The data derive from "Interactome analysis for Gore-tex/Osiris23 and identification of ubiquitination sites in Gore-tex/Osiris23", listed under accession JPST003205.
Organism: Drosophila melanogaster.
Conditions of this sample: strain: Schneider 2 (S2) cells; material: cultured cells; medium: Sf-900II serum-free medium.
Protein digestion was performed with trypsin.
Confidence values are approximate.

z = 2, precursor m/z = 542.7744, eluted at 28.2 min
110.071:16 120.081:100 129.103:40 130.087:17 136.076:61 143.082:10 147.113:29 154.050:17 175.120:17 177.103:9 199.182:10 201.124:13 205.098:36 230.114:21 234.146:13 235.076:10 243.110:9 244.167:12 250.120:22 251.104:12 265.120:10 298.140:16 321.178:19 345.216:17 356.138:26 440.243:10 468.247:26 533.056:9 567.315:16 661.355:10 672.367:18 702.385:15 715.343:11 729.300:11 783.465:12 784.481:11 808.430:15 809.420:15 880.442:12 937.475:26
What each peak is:
120.081	imm. F
129.103	y1-H2O
205.098	b2
147.113	y1
937.475	y9
468.247	y4
321.178	y3
130.087	y1-NH3
567.315	y5
809.420	y7
234.146	y2
177.103	a2
243.110	internal-NQ
First choice: FGANQVFSSK
Match confidence: 99%
Alternative assignments: none close
Calculated monoisotopic mass: 1083.5349 Da; Precursor error: -0.6 ppm; Share of listed intensity explained: 46%; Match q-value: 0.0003; Taxon: Drosophila melanogaster; Order not fixed by the main ion series: N4-Q5